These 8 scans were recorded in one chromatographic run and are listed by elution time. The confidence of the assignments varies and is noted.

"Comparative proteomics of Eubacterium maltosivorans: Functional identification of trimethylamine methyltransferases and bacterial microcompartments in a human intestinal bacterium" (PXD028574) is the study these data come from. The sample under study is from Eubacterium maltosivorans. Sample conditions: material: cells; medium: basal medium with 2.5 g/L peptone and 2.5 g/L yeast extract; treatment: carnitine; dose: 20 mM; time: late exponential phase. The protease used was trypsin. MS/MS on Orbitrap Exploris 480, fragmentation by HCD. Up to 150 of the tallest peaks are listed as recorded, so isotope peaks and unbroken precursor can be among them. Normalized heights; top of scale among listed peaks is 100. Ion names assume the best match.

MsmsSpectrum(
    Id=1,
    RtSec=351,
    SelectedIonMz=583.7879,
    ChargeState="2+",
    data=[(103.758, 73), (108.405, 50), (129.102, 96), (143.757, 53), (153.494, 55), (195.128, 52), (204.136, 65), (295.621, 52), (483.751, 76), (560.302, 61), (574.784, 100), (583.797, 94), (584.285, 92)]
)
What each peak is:
129.102 y1-H2O
204.136 y2
295.621 b5-NH3 2+
483.751 y9 2+
560.302 y6
574.784 prec-H2O 2+
Assignment: EAYDKAVGEGK, 0.75

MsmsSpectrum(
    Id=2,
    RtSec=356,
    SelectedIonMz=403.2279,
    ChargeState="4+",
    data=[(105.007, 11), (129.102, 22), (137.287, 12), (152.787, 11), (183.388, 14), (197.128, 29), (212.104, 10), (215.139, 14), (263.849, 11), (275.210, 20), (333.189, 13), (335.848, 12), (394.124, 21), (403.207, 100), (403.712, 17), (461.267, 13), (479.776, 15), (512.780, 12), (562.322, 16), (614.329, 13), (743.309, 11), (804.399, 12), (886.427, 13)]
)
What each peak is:
129.102 y1-H2O
215.139 a2
275.210 y2
461.267 y4
562.322 y5
804.399 b7-H2O
Assignment: EIAEKNHLITADKK, 0.60

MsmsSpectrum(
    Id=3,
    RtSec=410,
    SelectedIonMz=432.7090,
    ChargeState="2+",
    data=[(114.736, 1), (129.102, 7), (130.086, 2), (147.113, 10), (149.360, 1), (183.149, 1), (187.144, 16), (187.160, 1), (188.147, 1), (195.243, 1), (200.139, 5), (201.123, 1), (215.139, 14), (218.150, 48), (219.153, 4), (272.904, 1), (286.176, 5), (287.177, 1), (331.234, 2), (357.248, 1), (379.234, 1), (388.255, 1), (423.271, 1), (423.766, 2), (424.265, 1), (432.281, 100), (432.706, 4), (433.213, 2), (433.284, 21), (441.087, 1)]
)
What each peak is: none made
Assignment: not identified

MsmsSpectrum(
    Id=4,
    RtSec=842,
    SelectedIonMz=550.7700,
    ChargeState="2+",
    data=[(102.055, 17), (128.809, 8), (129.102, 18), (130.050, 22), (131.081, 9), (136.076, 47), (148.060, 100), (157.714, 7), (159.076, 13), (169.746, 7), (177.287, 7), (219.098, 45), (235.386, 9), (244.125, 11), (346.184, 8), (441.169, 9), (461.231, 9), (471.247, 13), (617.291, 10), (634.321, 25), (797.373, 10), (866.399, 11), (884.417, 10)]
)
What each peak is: none made
Assignment: unknown

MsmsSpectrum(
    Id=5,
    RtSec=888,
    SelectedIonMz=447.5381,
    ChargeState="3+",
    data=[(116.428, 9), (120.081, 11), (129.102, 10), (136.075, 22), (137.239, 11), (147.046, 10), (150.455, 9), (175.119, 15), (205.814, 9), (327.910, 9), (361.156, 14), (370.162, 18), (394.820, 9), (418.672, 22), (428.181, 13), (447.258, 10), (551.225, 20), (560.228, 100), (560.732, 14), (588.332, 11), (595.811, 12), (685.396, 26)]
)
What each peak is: none made
Assignment: no confident match

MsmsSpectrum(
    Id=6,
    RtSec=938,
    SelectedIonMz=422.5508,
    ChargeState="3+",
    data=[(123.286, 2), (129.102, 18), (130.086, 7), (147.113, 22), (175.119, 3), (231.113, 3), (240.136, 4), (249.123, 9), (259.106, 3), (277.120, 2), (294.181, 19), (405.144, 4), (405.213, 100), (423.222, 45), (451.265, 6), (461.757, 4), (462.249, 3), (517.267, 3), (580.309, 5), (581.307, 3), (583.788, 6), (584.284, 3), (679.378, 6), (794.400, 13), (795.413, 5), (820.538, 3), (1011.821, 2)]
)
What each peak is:
175.119 y1
451.265 y3
461.757 y7 2+
517.267 y8-H2O 2+
580.309 y4
583.788 y9 2+
679.378 y5
794.400 y6
Assignment: VDEKDVEYLR, 0.99
Formula: C55H88N14O20 | Precursor mass error: +0.5 ppm | Share of listed intensity explained: 15% | Bonds covered: 7 of 9 | Protein match: FAD-binding oxidoreductase (CPZ25_002245, A0A4P9C684) | Residues whose order the peaks leave open: D2-E3, Y8-L9

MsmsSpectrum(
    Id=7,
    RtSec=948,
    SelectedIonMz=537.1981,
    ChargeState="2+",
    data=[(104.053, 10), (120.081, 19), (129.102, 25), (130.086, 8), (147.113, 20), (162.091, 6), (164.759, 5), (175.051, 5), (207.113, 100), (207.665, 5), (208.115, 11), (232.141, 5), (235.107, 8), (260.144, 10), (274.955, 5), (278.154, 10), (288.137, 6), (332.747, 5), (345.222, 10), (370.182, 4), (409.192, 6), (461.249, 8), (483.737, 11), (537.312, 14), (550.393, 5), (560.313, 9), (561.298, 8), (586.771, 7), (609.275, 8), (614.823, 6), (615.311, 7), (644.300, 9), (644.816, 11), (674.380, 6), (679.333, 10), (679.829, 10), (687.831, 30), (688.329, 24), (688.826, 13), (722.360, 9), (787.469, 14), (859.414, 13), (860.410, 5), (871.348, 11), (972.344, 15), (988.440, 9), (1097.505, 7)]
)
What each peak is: none made
Assignment: no confident match

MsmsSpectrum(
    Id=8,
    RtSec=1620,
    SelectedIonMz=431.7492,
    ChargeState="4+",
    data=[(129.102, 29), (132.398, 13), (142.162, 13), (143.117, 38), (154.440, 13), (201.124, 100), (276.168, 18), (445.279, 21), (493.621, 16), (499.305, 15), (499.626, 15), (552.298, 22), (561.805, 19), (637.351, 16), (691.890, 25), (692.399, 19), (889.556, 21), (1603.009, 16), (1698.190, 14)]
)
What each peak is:
129.102 y1-H2O
201.124 a2
445.279 y7 2+
691.890 y11 2+
889.556 y7
Assignment: DLLNEHLPEKFKIK, 0.60